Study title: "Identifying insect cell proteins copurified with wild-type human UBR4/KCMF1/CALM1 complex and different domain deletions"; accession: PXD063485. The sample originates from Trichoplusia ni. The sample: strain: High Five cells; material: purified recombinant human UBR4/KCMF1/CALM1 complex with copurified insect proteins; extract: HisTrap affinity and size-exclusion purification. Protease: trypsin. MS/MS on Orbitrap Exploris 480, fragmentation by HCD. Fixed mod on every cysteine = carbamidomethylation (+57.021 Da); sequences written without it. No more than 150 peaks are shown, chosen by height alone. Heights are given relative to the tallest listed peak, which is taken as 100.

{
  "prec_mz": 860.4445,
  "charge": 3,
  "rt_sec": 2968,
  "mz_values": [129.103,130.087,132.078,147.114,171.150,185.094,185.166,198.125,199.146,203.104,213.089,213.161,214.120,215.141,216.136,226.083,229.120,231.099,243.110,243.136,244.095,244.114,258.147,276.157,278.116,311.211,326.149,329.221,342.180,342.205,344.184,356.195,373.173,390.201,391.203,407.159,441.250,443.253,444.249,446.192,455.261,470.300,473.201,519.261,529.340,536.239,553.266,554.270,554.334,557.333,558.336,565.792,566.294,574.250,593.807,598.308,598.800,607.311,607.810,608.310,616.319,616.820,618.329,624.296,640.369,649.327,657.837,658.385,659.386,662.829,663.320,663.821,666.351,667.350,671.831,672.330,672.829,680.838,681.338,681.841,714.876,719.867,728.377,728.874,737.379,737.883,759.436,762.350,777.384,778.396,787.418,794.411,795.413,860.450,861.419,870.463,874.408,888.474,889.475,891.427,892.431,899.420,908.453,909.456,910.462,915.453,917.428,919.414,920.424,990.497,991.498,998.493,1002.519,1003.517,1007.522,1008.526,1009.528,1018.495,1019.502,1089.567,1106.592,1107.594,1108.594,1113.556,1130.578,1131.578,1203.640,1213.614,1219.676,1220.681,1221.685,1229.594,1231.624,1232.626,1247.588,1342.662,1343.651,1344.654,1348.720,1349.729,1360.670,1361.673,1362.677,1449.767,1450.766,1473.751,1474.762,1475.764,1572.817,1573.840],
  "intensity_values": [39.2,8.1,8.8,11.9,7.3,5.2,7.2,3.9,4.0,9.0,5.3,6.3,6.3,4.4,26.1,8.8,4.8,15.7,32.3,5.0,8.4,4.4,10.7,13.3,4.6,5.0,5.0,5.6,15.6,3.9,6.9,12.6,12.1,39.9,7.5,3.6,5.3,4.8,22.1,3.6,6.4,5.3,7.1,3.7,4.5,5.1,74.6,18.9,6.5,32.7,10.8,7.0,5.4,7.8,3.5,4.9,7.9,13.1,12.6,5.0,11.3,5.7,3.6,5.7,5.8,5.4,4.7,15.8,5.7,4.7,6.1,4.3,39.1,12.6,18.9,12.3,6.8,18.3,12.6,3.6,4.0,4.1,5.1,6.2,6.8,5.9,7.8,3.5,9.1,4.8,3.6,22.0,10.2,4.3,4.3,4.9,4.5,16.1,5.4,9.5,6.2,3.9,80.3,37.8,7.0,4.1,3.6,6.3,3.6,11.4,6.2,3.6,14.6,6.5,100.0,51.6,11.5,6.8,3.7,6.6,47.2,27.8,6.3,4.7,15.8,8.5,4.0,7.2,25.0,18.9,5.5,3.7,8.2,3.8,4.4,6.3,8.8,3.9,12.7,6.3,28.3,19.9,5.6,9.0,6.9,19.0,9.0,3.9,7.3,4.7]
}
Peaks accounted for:
147.114	y1
276.157	y2
390.201	y3
553.266	y4
666.351	y5
794.411	y6
908.453	y7
1007.522	y8
1106.592	y9
1219.676	y10
1348.720	y11
1449.767	y12
216.136	b2
329.221	b3
444.249	b4
557.333	b5
658.385	b6
759.436	b7
888.474	b8
1002.519	b9
1130.578	b10
565.792	b10^2
1231.624	b11
616.319	b11^2
1360.670	b12
680.838	b12^2
1473.751	b13
737.379	b13^2
1572.817	b14
129.103	y1-H2O
130.087	y1-NH3
258.147	y2-H2O
373.173	y3-NH3
536.239	y4-NH3
649.327	y5-NH3
777.384	y6-NH3
891.427	y7-NH3
990.497	y8-NH3
1089.567	y9-NH3
198.125	b2-H2O
311.211	b3-H2O
640.369	b6-H2O
870.463	b8-H2O
1113.556	b10-NH3
1213.614	b11-H2O
607.311	b11-H2O^2
1342.662	b12-H2O
1343.651	b12-NH3
671.831	b12-H2O^2
728.377	b13-H2O^2
728.874	b13-NH3^2
529.340	a5
860.450	parent^3
171.150	VV-CO internal
185.094	TT-H2O internal
185.166	LV-CO internal
199.146	VV internal
203.104	TT internal
213.089	TE-H2O internal
213.161	LV internal
214.120	VN internal
215.141	IT internal
226.083	EN-H2O internal
229.120	LD internal
231.099	TE internal
243.110	NQ internal
243.136	EL internal
244.095	EN internal
278.116	YN internal
342.180	VNQ internal
342.205	LDI internal
344.184	TEL internal
356.195	NQI internal
391.203	IYN internal
407.159	YNE internal
441.250	VVNQ internal
443.253	LDIT internal
446.192	TTEN internal
455.261	VNQI internal
470.300	KLDI internal
473.201	TENQ internal
519.261	NQIY internal
244.114	NQ internal iso1
554.270	y4 iso1
558.336	b5 iso1
566.294	b10^2 iso1
607.810	b11-H2O^2 iso1
608.310	b11-H2O^2 iso2
616.820	b11^2 iso1
659.386	b6 iso1
667.350	y5 iso1
672.330	b12-H2O^2 iso1
672.829	b12-H2O^2 iso2
681.338	b12^2 iso1
681.841	b12^2 iso2
737.883	b13^2 iso1
795.413	y6 iso1
889.475	b8 iso1
892.431	y7-NH3 iso1
909.456	y7 iso1
910.462	y7 iso2
991.498	y8-NH3 iso1
1003.517	b9 iso1
1008.526	y8 iso1
1009.528	y8 iso2
1107.594	y9 iso1
1108.594	y9 iso2
1131.578	b10 iso1
1220.681	y10 iso1
1221.685	y10 iso2
1232.626	b11 iso1
1344.654	b12-NH3 iso1
1349.729	y11 iso1
1361.673	b12 iso1
1362.677	b12 iso2
1450.766	y12 iso1
1474.762	b13 iso1
1475.764	b13 iso2
Candidates:
1. SKLDITTENQTELVVNQIYNEK (0.99)
Theoretical neutral mass: 2578.3126 Da
Matched intensity: 91%
Cleavages seen: 20 of 21
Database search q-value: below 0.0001
Species: Trichoplusia ni
Precursor neutral mass: 2578.312 Da